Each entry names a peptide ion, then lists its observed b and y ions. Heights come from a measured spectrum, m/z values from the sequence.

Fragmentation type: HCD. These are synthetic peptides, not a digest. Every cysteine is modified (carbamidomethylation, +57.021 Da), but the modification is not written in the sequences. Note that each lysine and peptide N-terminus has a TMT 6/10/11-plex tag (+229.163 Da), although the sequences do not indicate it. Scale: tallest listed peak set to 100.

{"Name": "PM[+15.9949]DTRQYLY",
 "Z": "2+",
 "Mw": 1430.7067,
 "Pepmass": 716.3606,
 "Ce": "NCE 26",
 "x": [182.081, 295.165, 423.721, 474.258, 479.735, 487.750, 569.282, 589.285, 625.824, 690.333, 742.388, 843.436, 846.434, 958.463, 1105.498],
 "intensity": [3, 3, 5, 2, 2, 3, 9, 63, 19, 3, 4, 100, 2, 9, 2],
 "annotation": ["y1", "y2", "b5++", "b2", "y7++", "b6++", "b7++", "b3", "b8++", "b4", "y5", "y6", "b5", "y7", "y8"]}

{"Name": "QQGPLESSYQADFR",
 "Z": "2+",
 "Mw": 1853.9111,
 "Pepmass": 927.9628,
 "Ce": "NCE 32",
 "x": [175.119, 322.187, 358.229, 486.287, 508.251, 543.309, 636.310, 753.446, 799.373, 882.488, 886.405, 969.520, 973.437, 1056.552, 1102.480, 1219.616, 1312.617, 1347.674, 1369.638, 1418.711, 1497.697, 1533.738, 1680.807],
 "intensity": [9, 100, 31, 25, 3, 17, 4, 13, 3, 27, 5, 11, 21, 10, 7, 8, 14, 7, 24, 4, 14, 40, 6],
 "annotation": ["y1", "y2", "b1", "b2", "y4", "b3", "y5", "b5", "y6", "b6", "y7", "b7", "y8", "b8", "y9", "b9", "y11", "b10", "y12", "b11", "y13", "b12", "b13"]}

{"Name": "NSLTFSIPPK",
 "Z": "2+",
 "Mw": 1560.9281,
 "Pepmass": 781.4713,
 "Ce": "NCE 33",
 "x": [344.213, 376.276, 431.245, 473.328, 544.329, 570.381, 645.377, 683.465, 770.497, 792.445, 879.477, 917.566, 992.561, 1018.613, 1218.729],
 "intensity": [7, 35, 10, 12, 12, 100, 12, 7, 5, 10, 29, 5, 27, 5, 1],
 "annotation": ["b1", "y1", "b2", "y2", "b3", "y3", "b4", "y4", "y5", "b5", "b6", "y6", "b7", "y7", "y9"]}

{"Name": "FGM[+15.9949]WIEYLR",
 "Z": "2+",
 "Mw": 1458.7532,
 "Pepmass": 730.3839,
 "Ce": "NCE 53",
 "x": [175.119, 288.203, 377.239, 434.260, 440.240, 451.266, 580.309, 581.295, 693.393, 767.375, 879.472, 880.459],
 "intensity": [100, 11, 32, 58, 3, 28, 5, 11, 4, 2, 2, 1],
 "annotation": ["y1", "y2", "b1", "b2", "y6++", "y3", "y4", "b3", "y5", "b4", "y6", "b5"]}

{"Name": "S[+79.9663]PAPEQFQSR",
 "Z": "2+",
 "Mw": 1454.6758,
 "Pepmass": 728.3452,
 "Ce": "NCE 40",
 "x": [175.119, 262.151, 390.210, 397.169, 446.220, 530.265, 537.278, 565.258, 665.337, 791.354, 794.379, 891.432, 919.412, 962.469, 1059.522],
 "intensity": [43, 12, 7, 63, 11, 1, 24, 24, 35, 5, 7, 58, 4, 13, 100],
 "annotation": ["y1", "y2", "y3", "b1", "y7++", "y9++", "y4", "b3", "y5", "b5", "y6", "y7", "b6", "y8", "y9"]}

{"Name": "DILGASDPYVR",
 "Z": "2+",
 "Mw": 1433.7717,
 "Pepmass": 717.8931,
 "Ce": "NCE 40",
 "x": [175.119, 274.187, 345.197, 437.251, 458.281, 534.303, 571.365, 628.387, 699.424, 786.456, 864.421, 901.483, 977.505, 1090.589],
 "intensity": [23, 3, 41, 1, 18, 100, 11, 10, 5, 3, 2, 19, 1, 2],
 "annotation": ["y1", "y2", "b1", "y3", "b2", "y4", "b3", "b4", "b5", "b6", "y8", "b7", "y9", "y10"]}

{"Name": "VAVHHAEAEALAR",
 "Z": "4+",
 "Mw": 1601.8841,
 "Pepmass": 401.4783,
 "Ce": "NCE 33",
 "x": [175.119, 180.124, 246.156, 318.705, 325.185, 329.239, 348.864, 359.240, 387.235, 400.276, 422.753, 430.277, 487.274, 499.344, 522.793, 559.320, 587.314, 636.403, 773.462],
 "intensity": [56, 6, 78, 5, 5, 9, 3, 62, 81, 21, 57, 61, 90, 44, 33, 9, 18, 100, 5],
 "annotation": ["y1", "y3++", "y2", "b4++", "b7+++", "b1", "b8+++", "y3", "b5++", "b2", "b6++", "y4", "b7++", "b3", "b8++", "y5", "b9++", "b4", "b5"]}

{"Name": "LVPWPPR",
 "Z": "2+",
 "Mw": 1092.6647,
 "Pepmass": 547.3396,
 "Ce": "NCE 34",
 "x": [175.119, 272.172, 326.682, 343.254, 369.224, 442.323, 539.375, 555.304, 652.357, 725.455, 751.425, 822.508, 919.560],
 "intensity": [20, 6, 1, 69, 25, 100, 7, 3, 84, 74, 29, 2, 3],
 "annotation": ["y1", "y2", "y5++", "b1", "y3", "b2", "b3", "y4", "y5", "b4", "y6", "b5", "b6"]}